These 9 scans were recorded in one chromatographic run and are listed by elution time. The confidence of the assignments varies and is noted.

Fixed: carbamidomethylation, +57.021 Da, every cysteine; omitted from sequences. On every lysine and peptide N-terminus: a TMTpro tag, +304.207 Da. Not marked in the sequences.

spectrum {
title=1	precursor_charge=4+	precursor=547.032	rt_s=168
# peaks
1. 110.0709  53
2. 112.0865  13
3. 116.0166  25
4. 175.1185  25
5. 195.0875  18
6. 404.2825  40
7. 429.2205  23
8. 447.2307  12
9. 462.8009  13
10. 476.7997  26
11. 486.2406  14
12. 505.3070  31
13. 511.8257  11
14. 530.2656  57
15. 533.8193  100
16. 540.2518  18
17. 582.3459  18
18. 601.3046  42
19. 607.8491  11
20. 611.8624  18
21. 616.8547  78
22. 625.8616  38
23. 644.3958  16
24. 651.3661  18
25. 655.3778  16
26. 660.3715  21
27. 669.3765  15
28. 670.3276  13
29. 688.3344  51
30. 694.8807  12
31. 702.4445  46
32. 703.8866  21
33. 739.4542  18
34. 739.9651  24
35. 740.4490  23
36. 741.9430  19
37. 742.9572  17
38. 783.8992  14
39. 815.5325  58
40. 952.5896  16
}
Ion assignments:
- imm H, 110.0709
- imm R-NH3, 112.0865
- y1, 175.1185
- HG internal, 195.0875
- b1, 404.2825
- y4-H2O, 429.2205
- y4, 447.2307
- b6^2+, 476.7997
- b7^2+, 505.3070
- y5, 530.2656
- b8^2+, 533.8193
- b9^2+, 582.3459
- y6, 601.3046
- b10-H2O^2+, 616.8547
- b10^2+, 625.8616
- b11-H2O^2+, 660.3715
- b11^2+, 669.3765
- y7-H2O, 670.3276
- y7, 688.3344
- b4, 702.4445
- b13-H2O^2+, 783.8992
- b5, 815.5325
- b6, 952.5896
Possible identities:
1) VLGQLHGGPSSCSAT(-h2o)GTNR | 0.60
2) VLGQLHGGPSSCSATGT(-h2o)NR | 0.30
The site of the modification is ambiguous.
Observed mass: 2184.099 Da

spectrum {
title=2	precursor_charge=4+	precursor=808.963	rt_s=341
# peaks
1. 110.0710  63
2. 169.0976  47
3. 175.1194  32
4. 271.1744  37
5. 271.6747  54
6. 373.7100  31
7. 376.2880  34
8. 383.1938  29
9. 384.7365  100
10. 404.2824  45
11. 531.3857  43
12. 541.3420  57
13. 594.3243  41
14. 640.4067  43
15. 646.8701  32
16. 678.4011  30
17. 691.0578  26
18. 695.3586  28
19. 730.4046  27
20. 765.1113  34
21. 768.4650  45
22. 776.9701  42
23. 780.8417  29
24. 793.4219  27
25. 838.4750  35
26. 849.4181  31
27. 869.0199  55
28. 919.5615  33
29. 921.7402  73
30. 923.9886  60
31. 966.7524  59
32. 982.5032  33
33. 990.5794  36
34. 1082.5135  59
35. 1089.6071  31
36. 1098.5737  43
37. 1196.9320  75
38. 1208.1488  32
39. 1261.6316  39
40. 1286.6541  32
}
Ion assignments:
- imm H, 110.0710
- y1, 175.1194
- b2^2+, 271.1744
- b2^2+ M+1, 271.6747
- a1, 376.2880
- PAVD internal, 383.1938
- b4^2+, 384.7365
- b1, 404.2824
- b2, 541.3420
- b3, 640.4067
- y6, 678.4011
- b4, 768.4650
- y19-NH3^2+, 1089.6071
Possible identities:
1) VHVQPAVDTSGVKVSGPGVEPHGVLR at M+3 | 0.60
2) something unlisted | 0.40
Observed mass: 3231.823 Da (M+3 peak)

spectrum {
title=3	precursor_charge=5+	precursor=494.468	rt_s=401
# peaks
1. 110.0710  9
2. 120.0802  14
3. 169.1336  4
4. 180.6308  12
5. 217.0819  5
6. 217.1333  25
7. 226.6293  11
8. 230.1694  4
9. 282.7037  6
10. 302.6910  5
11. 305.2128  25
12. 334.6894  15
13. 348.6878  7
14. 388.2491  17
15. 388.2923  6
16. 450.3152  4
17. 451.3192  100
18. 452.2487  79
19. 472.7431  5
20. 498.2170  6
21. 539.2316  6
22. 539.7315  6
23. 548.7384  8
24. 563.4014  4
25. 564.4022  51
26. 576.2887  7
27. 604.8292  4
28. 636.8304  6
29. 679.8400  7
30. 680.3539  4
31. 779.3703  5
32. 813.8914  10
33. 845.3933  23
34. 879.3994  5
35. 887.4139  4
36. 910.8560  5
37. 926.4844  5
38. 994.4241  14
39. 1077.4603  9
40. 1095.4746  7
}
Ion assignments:
- imm H, 110.0710
- imm F, 120.0802
- SE internal, 217.0819
- y2^2+, 282.7037
- intact tag, 305.2128
- y1, 451.3192
- b1, 452.2487
- y2, 564.4022
- PVNHGA internal, 576.2887
- b10^2+, 679.8400
- b12-NH3^2+, 779.3703
- b13^2+, 845.3933
- b14-NH3^2+, 887.4139
Possible identities:
1) M(ox)PFPVNHGASSEDTLLK at M+1 | 0.75
2) something unlisted | 0.25
Observed mass: 2467.304 Da (M+1 peak)

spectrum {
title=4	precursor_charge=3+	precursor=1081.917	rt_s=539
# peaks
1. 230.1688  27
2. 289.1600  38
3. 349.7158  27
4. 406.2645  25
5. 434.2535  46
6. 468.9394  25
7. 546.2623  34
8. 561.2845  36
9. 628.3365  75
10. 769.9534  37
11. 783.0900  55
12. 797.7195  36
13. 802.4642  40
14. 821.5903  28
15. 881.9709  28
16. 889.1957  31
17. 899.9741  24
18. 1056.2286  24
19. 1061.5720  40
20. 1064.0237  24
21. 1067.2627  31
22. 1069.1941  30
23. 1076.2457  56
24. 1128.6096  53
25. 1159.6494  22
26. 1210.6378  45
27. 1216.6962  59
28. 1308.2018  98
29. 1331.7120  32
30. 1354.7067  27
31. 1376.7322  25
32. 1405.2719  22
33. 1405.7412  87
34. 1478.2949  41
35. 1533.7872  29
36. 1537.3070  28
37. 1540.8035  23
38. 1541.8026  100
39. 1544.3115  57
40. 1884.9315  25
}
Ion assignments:
- y2, 289.1600
- a1, 406.2645
- b1, 434.2535
- y5, 546.2623
- y10^2+, 561.2845
- b3, 628.3365
- b13^2+, 899.9741
- b16^2+, 1061.5720
- y20^2+, 1128.6096
- b18^2+, 1159.6494
- y23^2+, 1308.2018
- y12, 1331.7120
- y24^2+, 1376.7322
Possible identities:
1) EGHPVYPQLRPGYIPIPVLHEGAENR at M+1 | 0.90
Mods: only the fixed ones | Calculated monoisotopic mass: 3241.7321 Da | Bonds covered: 10 of 25 | Observed mass: 3242.729 Da (M+1 peak)

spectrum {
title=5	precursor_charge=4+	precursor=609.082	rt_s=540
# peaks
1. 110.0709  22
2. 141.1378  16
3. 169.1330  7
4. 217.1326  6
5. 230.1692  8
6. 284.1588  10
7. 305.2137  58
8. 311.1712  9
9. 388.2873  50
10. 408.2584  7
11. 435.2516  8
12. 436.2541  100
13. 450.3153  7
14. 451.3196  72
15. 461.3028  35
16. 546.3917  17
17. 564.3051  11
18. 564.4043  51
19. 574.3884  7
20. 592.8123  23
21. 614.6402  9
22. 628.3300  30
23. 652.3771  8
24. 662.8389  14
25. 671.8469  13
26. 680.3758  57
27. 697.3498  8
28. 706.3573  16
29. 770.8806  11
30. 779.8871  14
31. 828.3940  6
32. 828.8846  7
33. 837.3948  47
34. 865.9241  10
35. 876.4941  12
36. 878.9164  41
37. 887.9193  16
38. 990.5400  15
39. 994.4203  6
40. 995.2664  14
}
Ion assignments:
- imm H, 110.0709
- intact tag, 305.2137
- PVN internal, 311.1712
- a1, 408.2584
- b1, 436.2541
- y1, 451.3196
- y2-H2O, 546.3917
- b7^2+, 564.3051
- y2, 564.4043
- b8^2+, 592.8123
- b9^2+, 628.3300
- a3, 652.3771
- b10-H2O^2+, 662.8389
- b10^2+, 671.8469
- b3, 680.3758
- b11-H2O^2+, 697.3498
- b11^2+, 706.3573
- b12^2+, 770.8806
- b13^2+, 828.3940
- b5, 876.4941
- b14^2+, 878.9164
- b6, 990.5400
Possible identities:
1) MPFPVNHGASS(-h2o)EDTLLK | 0.40
2) MPFPVNHGAS(-h2o)SEDTLLK | 0.25
3) MPFPVNHGASSEDT(-h2o)LLK | 0.15
4) MPFPVNHGASSED(-h2o)TLLK | 0.05
5) something unlisted | 0.15
The site of the modification is ambiguous.
Observed mass: 2432.299 Da

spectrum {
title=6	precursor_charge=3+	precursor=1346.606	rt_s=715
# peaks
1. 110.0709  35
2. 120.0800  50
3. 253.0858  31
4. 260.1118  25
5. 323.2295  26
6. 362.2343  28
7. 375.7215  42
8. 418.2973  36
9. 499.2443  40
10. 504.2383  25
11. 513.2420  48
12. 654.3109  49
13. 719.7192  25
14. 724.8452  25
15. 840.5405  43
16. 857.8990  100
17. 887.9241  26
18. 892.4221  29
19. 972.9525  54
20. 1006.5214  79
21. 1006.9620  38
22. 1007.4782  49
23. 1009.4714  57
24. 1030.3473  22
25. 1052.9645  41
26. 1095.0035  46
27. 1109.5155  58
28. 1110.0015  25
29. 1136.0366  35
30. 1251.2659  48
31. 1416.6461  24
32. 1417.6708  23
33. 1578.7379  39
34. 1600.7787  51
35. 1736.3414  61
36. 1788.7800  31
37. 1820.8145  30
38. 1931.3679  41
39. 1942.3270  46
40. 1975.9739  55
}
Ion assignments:
- imm H, 110.0709
- imm F, 120.0800
- b1, 362.2343
- b7-H2O^2+, 504.2383
- b7^2+, 513.2420
- b10^2+, 724.8452
- b12^2+, 857.8990
Possible identities:
1) GPCPDGHFYLEHSAACLPCFCFGITSVCQSTR at M+2 | 0.60
2) something unlisted | 0.40
Observed mass: 4036.796 Da (M+2 peak)

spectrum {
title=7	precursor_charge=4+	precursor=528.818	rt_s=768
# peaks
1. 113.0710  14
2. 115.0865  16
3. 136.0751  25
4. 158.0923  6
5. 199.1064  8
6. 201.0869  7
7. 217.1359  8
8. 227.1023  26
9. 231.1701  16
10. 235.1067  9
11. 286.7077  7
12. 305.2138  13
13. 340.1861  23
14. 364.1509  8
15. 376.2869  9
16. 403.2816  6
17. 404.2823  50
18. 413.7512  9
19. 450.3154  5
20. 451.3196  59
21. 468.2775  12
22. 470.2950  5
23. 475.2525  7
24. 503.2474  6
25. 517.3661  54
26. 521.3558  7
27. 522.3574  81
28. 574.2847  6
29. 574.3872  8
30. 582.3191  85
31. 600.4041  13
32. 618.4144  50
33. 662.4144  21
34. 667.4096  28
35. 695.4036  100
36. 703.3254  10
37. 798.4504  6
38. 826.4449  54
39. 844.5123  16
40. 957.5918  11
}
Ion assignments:
- imm Y, 136.0751
- TP internal, 199.1064
- AE internal, 201.0869
- PE internal, 227.1023
- YA internal, 235.1067
- intact tag, 305.2138
- PEL internal, 340.1861
- YAE internal, 364.1509
- a1, 376.2869
- b1, 404.2823
- y1, 451.3196
- PELY internal, 503.2474
- b2, 517.3661
- y2, 522.3574
- PELYA internal, 574.2847
- b3-H2O, 600.4041
- b3, 618.4144
- y3-NH3, 662.4144
- PELYAE internal, 703.3254
- y11^2+, 798.4504
- b5, 844.5123
- b6, 957.5918
Possible identities:
1) VLTPELYAELR(cit)AK | 0.90
Mods: citrullination on R11 | Calculated monoisotopic mass: 2111.2487 Da | Bonds covered: 7 of 12 | Observed mass: 2111.243 Da

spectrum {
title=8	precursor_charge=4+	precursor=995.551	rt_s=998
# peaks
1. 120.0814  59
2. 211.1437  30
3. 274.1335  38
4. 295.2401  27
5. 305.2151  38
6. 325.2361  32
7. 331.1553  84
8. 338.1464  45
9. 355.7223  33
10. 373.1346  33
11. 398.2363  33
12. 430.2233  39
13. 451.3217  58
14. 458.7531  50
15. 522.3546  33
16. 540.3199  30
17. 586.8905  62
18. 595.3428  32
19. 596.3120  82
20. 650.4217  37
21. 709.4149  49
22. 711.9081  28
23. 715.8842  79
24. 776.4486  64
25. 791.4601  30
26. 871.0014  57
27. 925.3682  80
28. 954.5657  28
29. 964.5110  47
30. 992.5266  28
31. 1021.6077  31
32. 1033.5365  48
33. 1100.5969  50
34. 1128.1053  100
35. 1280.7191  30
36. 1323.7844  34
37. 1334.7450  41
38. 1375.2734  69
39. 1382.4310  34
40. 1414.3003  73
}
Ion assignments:
- intact tag, 305.2151
- y1, 451.3217
- b5, 776.4486
- y14^2+, 871.0014
- b7, 964.5110
- y10, 1334.7450
Possible identities:
1) VASVDMGPQQLPDGQSLPIPPVILAELGSDPTK at M+1 | 0.60
2) something unlisted | 0.40
Observed mass: 3978.175 Da (M+1 peak)

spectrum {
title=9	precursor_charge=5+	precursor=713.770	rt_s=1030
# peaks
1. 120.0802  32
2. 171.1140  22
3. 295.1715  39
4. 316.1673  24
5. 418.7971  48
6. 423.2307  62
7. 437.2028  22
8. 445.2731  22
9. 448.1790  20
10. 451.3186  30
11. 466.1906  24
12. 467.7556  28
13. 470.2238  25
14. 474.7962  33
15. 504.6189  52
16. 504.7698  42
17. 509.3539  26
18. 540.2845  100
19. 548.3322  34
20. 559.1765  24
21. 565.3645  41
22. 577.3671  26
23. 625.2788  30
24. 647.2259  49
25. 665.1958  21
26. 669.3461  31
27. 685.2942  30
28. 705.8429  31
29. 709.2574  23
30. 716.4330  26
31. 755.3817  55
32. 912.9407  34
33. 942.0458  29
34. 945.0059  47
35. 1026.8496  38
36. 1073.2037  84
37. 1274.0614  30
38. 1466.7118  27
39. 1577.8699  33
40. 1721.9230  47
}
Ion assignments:
- imm F, 120.0802
- y1, 451.3186
Possible identities:
1) VADSSPFALELLISDDCFVLDNGLCGK at M+1 | 0.55
2) something unlisted | 0.45
Observed mass: 3563.814 Da (M+1 peak)

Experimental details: The biological material was derived from Homo sapiens. Sample details: run type: fraction series; material: spinal cord tissue; extract: high-pH reversed-phase peptide fraction; fraction: 05. Digestion of the proteins employed trypsin. Spectra were recorded on Orbitrap Astral using HCD fragmentation.